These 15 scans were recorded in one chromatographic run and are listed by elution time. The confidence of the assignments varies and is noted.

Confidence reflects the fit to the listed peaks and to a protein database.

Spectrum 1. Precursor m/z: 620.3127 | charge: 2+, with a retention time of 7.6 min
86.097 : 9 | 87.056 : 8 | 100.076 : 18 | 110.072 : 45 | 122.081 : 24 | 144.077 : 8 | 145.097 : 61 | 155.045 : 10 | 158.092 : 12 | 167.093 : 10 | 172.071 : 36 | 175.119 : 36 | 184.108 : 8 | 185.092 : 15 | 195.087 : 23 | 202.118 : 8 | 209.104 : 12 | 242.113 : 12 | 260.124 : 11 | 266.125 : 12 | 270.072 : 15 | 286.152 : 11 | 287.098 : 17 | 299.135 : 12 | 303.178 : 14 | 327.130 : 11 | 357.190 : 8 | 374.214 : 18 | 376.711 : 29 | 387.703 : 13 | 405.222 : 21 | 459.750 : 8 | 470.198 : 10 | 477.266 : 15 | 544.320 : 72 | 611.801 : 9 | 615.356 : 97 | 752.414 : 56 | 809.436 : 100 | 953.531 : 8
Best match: none found
Precursor neutral mass: 1238.611 Da

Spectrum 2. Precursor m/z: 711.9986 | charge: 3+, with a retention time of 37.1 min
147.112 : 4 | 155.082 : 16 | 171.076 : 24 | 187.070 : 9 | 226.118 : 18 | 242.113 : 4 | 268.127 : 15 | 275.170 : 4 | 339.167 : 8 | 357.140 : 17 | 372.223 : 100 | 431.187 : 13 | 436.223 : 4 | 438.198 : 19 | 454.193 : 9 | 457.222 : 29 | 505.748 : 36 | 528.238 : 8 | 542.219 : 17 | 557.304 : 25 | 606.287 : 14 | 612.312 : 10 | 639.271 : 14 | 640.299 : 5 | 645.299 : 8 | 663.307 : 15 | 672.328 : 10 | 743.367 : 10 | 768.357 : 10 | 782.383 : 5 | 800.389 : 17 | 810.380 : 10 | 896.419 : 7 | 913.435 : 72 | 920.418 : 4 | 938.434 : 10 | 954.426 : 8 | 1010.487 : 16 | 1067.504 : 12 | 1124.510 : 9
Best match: GEP[Oxidation]GPP[Oxidation]GPAGFAGPP[Oxidation]GADGQPGAK, likely
Precursor neutral mass: 2132.974 Da
Interpreted peaks:
372.223 → y4
913.435 → y10
505.748 → y11 2+
457.222 → y10 2+
557.304 → y6
171.076 → internal P[Oxidation]G
438.198 → internal P[Oxidation]GPP[Oxidation]G
226.118 → internal QP
800.389 → y9
357.140 → b4
542.219 → internal P[Oxidation]GADGQ
155.082 → internal GP
1010.487 → y11
663.307 → y15-NH3 2+
268.127 → internal P[Oxidation]GP
1067.504 → y12
743.367 → y8
672.328 → y7
454.193 → b5
187.070 → b2
339.167 → internal P[Oxidation]GPA
782.383 → y9-H2O
275.170 → y3
242.113 → internal P[Oxidation]GA
147.112 → y1

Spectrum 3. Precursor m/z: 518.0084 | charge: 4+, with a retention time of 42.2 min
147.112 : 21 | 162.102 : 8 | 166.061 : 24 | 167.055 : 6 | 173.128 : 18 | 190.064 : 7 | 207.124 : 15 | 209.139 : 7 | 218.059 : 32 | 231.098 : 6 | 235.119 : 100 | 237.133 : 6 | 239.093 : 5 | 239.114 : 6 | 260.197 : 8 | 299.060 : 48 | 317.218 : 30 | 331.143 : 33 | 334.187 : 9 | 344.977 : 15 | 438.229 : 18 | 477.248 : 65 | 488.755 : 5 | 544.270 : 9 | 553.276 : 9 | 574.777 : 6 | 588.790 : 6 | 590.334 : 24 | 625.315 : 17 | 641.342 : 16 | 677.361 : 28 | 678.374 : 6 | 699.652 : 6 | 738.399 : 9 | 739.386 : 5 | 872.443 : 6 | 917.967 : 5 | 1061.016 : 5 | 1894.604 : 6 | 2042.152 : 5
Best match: PHVQYIHTEASESLC[Carbamidomethyl]GLK, confident
Monoisotopic mass: 2068.0048 Da
Mass error: -0.1 ppm
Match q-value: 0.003
Precursor neutral mass: 2068.004 Da
Interpreted peaks:
235.119 → b2
477.248 → y4
331.143 → internal LC[Carbamidomethyl]G
218.059 → internal C[Carbamidomethyl]G
317.218 → y3
677.361 → y6
590.334 → y5
147.112 → y1
438.229 → b7 2+
625.315 → b5
207.124 → a2
334.187 → b3
553.276 → b9 2+
544.270 → b9-H2O 2+
738.399 → b6
260.197 → y2
209.139 → internal HV-CO
190.064 → internal C[Carbamidomethyl]G-CO
588.790 → b10 2+
237.133 → internal HV
239.114 → internal HT
231.098 → internal TE
917.967 → y16 2+
488.755 → b8 2+

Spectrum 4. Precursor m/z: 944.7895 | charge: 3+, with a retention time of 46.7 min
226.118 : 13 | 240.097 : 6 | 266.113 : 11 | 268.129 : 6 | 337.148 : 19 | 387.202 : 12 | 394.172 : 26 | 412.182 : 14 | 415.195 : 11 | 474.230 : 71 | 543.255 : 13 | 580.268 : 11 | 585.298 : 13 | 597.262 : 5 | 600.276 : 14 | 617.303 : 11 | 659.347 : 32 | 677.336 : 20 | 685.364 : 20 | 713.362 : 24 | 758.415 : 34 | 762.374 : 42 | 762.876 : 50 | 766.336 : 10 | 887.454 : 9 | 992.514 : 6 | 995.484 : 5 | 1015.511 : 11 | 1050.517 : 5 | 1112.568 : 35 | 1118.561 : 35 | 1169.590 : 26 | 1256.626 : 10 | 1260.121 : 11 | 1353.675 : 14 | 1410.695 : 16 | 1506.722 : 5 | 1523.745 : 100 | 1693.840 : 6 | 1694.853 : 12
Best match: no peptide assigned
Precursor neutral mass: 2831.347 Da

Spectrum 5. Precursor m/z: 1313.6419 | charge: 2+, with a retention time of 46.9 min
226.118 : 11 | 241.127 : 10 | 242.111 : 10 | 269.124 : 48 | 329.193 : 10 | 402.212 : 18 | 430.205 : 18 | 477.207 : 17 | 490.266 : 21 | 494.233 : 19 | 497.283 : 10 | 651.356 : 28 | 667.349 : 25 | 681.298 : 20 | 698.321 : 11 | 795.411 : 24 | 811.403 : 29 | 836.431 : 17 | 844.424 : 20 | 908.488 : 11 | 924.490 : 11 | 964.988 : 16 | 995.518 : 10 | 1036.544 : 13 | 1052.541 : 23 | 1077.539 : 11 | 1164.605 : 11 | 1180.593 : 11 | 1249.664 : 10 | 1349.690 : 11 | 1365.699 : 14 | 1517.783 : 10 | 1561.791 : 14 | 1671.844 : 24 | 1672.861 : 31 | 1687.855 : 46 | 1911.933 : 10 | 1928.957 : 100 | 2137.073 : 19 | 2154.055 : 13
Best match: GFPGNPGAPGSP[Oxidation]GPAGQQGAIGSPGPAGPR, unlikely or GFPGNPGAP[Oxidation]GSPGPAGQQGAIGSPGPAGPR, unlikely
Precursor neutral mass: 2625.269 Da
Interpreted peaks, taking the likeliest candidate:
1928.957 → y22
269.124 → internal PGN
1687.855 → y19
651.356 → y7
795.411 → y9
681.298 → b8-NH3
844.424 → y19 2+
2137.073 → y25-NH3
494.233 → internal PGNPGA
964.988 → y22 2+
1036.544 → y12
2154.055 → y25
1349.690 → y15
1164.605 → y13
908.488 → y10
1077.539 → y25 2+
698.321 → b8
226.118 → internal PGA
1517.783 → y17
329.193 → y3
1911.933 → y22-NH3
497.283 → y5
242.111 → internal PGS

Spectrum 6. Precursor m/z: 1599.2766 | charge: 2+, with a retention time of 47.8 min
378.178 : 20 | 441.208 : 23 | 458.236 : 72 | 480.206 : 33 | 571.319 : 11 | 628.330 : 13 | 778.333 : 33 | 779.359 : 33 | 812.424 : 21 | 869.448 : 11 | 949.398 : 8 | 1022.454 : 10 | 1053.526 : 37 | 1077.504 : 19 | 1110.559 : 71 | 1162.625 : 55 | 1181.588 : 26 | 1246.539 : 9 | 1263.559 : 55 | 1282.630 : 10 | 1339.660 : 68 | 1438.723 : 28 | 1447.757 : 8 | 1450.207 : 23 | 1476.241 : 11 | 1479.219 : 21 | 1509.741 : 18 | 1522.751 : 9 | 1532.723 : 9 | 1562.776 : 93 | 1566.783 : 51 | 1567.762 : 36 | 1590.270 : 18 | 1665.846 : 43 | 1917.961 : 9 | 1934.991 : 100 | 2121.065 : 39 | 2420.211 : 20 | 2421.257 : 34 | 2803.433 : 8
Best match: GPSGPP[Oxidation]GPDGNKGEP[Oxidation]GVVGAVGTAGPSGPSGLPGER, likely
Precursor neutral mass: 3196.539 Da
Interpreted peaks:
1934.991 → y22
458.236 → y4
1110.559 → y12
1339.660 → y15
1263.559 → b14
1566.783 → y18
1665.846 → y19
2121.065 → y24
1053.526 → y11
480.206 → internal PP[Oxidation]GPD
778.333 → b9
1438.723 → y16
1181.588 → y13
441.208 → y4-NH3
1450.207 → y32 2+
812.424 → y8
378.178 → b5-H2O
2420.211 → y27
1077.504 → b12
1509.741 → y17
1590.270 → prec-H2O 2+
628.330 → y6
571.319 → y5
869.448 → y9
1282.630 → y14
1246.539 → b14-NH3
1917.961 → y22-NH3
949.398 → b11

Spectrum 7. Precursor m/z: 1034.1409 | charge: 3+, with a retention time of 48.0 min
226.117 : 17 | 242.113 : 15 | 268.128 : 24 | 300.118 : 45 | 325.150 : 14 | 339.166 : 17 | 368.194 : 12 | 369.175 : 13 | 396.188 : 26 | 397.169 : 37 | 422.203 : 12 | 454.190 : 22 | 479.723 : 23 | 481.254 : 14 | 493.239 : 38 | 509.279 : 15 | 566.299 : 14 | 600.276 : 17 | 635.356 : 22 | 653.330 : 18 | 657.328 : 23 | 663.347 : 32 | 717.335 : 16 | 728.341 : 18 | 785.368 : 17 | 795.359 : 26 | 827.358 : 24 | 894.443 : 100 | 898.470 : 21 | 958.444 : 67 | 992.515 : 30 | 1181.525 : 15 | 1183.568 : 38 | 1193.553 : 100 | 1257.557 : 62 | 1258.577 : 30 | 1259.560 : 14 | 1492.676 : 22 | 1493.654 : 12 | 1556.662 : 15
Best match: GLPGPP[Oxidation]GAP[Oxidation]GPQGFQGPP[Oxidation]GEP[Oxidation]GEP[Oxidation]GASGPM[Oxidation]GPR, unlikely
Precursor neutral mass: 3099.401 Da
Interpreted peaks:
894.443 → y10-CH4SO
1193.553 → y13-CH4SO
958.444 → y10
1257.557 → y13
300.118 → internal P[Oxidation]GE
493.239 → internal PGPP[Oxidation]GA
397.169 → internal PP[Oxidation]GE
663.347 → b8
396.188 → internal P[Oxidation]GPQ
795.359 → y17-CH4SO 2+
268.128 → internal GPP[Oxidation]
827.358 → y17 2+
479.723 → y10 2+
600.276 → internal P[Oxidation]GPQGF
339.166 → internal PP[Oxidation]GA
717.335 → y7
509.279 → y5-CH4SO
1556.662 → y16
242.113 → internal P[Oxidation]GA
325.150 → internal GPP[Oxidation]G
422.203 → internal PGPP[Oxidation]G

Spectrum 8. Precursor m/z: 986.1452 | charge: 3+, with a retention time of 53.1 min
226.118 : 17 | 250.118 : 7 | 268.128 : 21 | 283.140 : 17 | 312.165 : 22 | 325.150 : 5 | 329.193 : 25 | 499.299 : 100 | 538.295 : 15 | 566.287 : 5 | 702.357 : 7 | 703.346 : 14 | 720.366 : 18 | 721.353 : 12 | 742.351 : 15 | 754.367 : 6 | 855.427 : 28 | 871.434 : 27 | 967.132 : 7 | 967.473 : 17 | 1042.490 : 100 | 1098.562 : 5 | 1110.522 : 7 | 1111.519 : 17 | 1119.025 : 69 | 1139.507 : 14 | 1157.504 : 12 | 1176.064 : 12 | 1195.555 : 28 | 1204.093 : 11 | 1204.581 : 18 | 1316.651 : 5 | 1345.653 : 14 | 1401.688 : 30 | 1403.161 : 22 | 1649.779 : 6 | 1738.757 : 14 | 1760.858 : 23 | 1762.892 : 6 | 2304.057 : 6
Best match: GPP[Oxidation]GPQGLPGLAGTAGEP[Oxidation]GRDGNP[Oxidation]GSDGLPGR, possible
Precursor neutral mass: 2955.414 Da
Interpreted peaks:
499.299 → y5
1042.490 → y11
1119.025 → y24 2+
1401.688 → y30 2+
1195.555 → y26-NH3 2+
871.434 → y9
329.193 → y3
312.165 → y3-NH3
268.128 → b3
720.366 → b8
283.140 → internal GPQ
967.473 → y10-H2O
226.118 → internal PQ
742.351 → y15 2+
703.346 → b8-NH3
1139.507 → y12-H2O
1157.504 → y12
1204.093 → y26 2+
702.357 → b8-H2O
250.118 → b3-H2O
1110.522 → y24-NH3 2+
967.132 → y31 3+
1316.651 → y28 2+
1098.562 → b13-NH3
325.150 → b4

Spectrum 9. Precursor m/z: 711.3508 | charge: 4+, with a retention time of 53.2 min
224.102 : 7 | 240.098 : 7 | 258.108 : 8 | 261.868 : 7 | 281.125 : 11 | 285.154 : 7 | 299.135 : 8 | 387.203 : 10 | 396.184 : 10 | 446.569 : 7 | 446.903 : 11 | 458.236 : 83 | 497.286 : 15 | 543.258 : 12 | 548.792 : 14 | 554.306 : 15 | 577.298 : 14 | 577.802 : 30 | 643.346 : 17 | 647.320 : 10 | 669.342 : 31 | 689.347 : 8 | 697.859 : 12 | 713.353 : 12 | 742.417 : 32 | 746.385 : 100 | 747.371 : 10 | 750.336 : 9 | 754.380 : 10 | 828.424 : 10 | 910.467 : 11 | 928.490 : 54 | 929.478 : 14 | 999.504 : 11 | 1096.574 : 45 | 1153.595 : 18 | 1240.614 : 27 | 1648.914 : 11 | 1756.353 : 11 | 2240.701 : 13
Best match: not identified
Precursor neutral mass: 2841.374 Da

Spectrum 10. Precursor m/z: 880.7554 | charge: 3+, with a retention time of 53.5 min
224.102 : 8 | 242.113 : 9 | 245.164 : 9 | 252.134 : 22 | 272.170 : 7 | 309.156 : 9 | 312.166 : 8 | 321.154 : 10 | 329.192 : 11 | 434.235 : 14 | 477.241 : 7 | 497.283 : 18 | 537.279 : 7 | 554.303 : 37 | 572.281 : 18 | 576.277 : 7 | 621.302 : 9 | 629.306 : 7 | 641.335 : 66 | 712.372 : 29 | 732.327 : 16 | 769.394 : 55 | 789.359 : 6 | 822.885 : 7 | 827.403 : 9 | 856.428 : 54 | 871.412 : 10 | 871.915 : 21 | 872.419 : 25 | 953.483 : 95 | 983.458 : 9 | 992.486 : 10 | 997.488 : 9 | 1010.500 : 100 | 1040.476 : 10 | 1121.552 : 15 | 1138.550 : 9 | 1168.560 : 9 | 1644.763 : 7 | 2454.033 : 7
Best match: none found
Precursor neutral mass: 2639.244 Da

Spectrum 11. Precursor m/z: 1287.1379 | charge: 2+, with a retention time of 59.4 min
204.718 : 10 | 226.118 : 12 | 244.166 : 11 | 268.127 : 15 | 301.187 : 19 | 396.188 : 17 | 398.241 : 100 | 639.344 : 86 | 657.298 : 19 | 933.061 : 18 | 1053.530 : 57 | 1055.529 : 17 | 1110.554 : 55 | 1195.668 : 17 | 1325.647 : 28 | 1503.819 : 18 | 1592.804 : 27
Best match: GSDGSVGPVGPAGPIGSAGPP[Oxidation]GFP[Oxidation]GAPGPK, unlikely
Precursor neutral mass: 2572.261 Da
Interpreted peaks:
398.241 → y4
639.344 → y7
1053.530 → y11
1110.554 → y12
1325.647 → y15
1592.804 → y18
301.187 → y3
396.188 → internal P[Oxidation]GAPG
268.127 → internal GPP[Oxidation]
226.118 → internal GPA
244.166 → y2

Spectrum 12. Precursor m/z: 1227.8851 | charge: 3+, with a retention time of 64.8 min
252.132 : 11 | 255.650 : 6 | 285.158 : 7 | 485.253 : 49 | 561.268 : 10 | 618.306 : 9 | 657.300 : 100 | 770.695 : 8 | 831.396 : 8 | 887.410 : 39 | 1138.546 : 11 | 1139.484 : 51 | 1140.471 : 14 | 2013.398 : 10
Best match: GPQGHQGPAGPPGPP[Oxidation]GPPGPPGVSGGGYDFGYDGDFYR, unlikely or GPQGHQGPAGPPGPPGPP[Oxidation]GPPGVSGGGYDFGYDGDFYR, unlikely or GPQGHQGPAGPPGPPGPPGPP[Oxidation]GVSGGGYDFGYDGDFYR, unlikely
Precursor neutral mass: 3680.633 Da
Interpreted peaks, taking the likeliest candidate:
657.300 → y5
1139.484 → y9
485.253 → y3
887.410 → b10
1138.546 → b13
561.268 → b13-NH3 2+
618.306 → b14 2+

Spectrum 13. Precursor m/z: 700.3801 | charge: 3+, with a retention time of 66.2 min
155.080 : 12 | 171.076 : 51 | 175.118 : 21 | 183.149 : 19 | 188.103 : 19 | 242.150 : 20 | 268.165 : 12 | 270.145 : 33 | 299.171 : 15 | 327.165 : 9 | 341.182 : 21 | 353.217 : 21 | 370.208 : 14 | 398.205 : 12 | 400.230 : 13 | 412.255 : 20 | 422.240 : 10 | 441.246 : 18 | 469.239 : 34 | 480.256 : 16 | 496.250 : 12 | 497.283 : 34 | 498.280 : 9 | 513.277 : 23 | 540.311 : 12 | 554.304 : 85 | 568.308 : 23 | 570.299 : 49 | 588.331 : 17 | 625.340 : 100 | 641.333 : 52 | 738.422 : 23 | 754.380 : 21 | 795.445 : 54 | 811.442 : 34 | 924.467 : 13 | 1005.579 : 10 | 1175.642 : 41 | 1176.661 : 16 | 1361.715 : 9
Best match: GLP[Oxidation]GVAGAVGEP[Oxidation]GPLGIAGPPGAR, likely
Precursor neutral mass: 2098.118 Da
Interpreted peaks:
625.340 → y7
554.304 → y6
795.445 → b10
171.076 → internal P[Oxidation]G
1175.642 → y13
497.283 → y5
469.239 → internal P[Oxidation]GVAGA
270.145 → internal P[Oxidation]GV
568.308 → b7
738.422 → b9
341.182 → b4
175.118 → y1
242.150 → internal GIA
588.331 → y13 2+
480.256 → y5-NH3
299.171 → internal VAGA
924.467 → b11
400.230 → y4
540.311 → a7
155.080 → internal GP
268.165 → internal GPL
398.205 → internal P[Oxidation]GVAG
422.240 → b5-H2O
1005.579 → y11
1361.715 → b16

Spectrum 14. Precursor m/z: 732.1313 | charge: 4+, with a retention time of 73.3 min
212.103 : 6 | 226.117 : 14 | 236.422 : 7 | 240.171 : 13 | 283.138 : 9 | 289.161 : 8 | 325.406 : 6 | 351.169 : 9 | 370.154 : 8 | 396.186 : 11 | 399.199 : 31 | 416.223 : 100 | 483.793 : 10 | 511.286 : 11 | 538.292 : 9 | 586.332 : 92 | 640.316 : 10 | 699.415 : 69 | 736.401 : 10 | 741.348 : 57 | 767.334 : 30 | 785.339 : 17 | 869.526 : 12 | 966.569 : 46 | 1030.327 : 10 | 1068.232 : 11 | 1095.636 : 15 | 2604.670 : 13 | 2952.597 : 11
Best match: GPSGEAGTAGPP[Oxidation]GTP[Oxidation]GPQGLLGAPGILGLPGSR, unlikely
Precursor neutral mass: 2924.496 Da
Interpreted peaks:
416.223 → y4
586.332 → y6
699.415 → y7
966.569 → y10
399.199 → y4-NH3
767.334 → b10-H2O
785.339 → b10
226.117 → internal PQ
869.526 → y9
396.186 → internal P[Oxidation]GPQ
483.793 → y10 2+
283.138 → internal GPQ

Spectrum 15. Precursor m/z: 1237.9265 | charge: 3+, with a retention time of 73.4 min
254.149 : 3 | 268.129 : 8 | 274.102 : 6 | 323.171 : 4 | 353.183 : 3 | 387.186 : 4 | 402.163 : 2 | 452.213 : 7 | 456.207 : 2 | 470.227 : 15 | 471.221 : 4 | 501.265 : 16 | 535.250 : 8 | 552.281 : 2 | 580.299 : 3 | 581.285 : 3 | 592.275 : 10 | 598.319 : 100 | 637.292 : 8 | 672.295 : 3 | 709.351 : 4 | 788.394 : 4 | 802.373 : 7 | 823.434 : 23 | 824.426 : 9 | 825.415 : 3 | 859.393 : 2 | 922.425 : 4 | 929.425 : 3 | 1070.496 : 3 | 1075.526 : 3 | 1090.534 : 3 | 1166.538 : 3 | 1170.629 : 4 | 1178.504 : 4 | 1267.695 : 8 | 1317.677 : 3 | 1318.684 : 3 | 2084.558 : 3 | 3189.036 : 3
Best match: TGDAGPVGPP[Oxidation]GP[Oxidation]P[Oxidation]GP[Oxidation]PGPPGPPSAGFDFSFLPQPPQEK, unlikely or TGDAGPVGP[Oxidation]PGP[Oxidation]P[Oxidation]GPP[Oxidation]GPPGPPSAGFDFSFLPQPPQEK, unlikely or TGDAGPVGP[Oxidation]PGP[Oxidation]P[Oxidation]GPPGPP[Oxidation]GPPSAGFDFSFLPQPPQEK, unlikely or TGDAGPVGP[Oxidation]PGPP[Oxidation]GP[Oxidation]P[Oxidation]GPPGPPSAGFDFSFLPQPPQEK, unlikely
Precursor neutral mass: 3710.758 Da
Interpreted peaks, taking the likeliest candidate:
598.319 → y5
823.434 → y7
501.265 → y4
637.292 → b8-H2O
535.250 → internal P[Oxidation]GP[Oxidation]PGP
268.129 → internal GPP[Oxidation]
452.213 → internal PPQE
274.102 → b3
1170.629 → y10
323.171 → internal PQP
387.186 → y3-NH3
709.351 → y6-NH3
922.425 → b11
1318.684 → y11 isotope
580.299 → y5-H2O
581.285 → y5-NH3
1317.677 → y11
353.183 → internal PPSA
254.149 → internal GPV
402.163 → b5

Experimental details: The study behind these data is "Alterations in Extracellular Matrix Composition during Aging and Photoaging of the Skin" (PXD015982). Source organism: Homo sapiens. Cryo-milled skin was extracted step-wise into a cellular fraction (NaCl/CHAPS), a soluble ECM fraction (chaotrope) and an insoluble ECM fraction (CNBr digest). Each fraction was digested by FASP with trypsin and analysed by nanoLC C18 120-min gradient on an LTQ Orbitrap Velos with top-20 CID. Sample details: material: skin, hip; extract: insoluble ECM fraction (CNBr digest). Proteolysis: trypsin. Fragmentation by HCD; spectra measured on LTQ Orbitrap Velos.